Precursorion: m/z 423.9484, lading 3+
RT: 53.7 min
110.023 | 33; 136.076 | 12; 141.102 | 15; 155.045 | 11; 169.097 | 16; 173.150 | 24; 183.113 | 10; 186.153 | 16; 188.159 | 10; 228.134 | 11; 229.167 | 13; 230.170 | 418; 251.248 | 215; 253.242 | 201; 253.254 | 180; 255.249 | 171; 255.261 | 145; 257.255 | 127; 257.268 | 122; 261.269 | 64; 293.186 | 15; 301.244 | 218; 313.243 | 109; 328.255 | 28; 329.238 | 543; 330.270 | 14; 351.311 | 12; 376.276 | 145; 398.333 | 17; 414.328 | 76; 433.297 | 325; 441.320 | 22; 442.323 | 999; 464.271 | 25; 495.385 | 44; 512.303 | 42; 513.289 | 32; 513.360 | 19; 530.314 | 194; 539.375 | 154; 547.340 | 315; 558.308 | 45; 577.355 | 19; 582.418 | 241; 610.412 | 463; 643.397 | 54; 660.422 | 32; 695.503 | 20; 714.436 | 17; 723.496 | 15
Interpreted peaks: 141.102 (internal PA-28); 169.097 (internal PA); 228.134 (internal LN); 230.170 (tag ion); 301.244 (a(1)); 329.238 (b(1)); 376.276 (y(1)); 414.328 (a(2)); 433.297 (y(2)); 442.323 (b(2)); 530.314 (y(3)-17); 539.375 (b(3)); 547.340 (y(3)); 582.418 (a(4)); 610.412 (b(4)); 643.397 (y(4)-17); 660.422 (y(4)); 695.503 (a(5)); 714.436 (y(5)-17); 723.496 (b(5))
Suggested sequence: (tmt)-VLPALNGK(tmt), 0.99
PTMs: a TMT 6/10/11-plex tag on the N-terminus and a TMT 6/10/11-plex tag on K8
Monoisotopic mass: 1268.8222 Da
Error: +0.9 ppm
Cleavages seen: 7 of 7
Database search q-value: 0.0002
Residues whose order the peaks leave open: none

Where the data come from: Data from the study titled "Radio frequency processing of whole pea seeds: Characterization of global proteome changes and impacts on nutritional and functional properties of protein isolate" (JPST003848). Derived from Lathyrus oleraceus subsp. oleraceus. The sample: material: seed protein isolate. Cleavage enzyme: trypsin. Acquisition instrument: Q Exactive.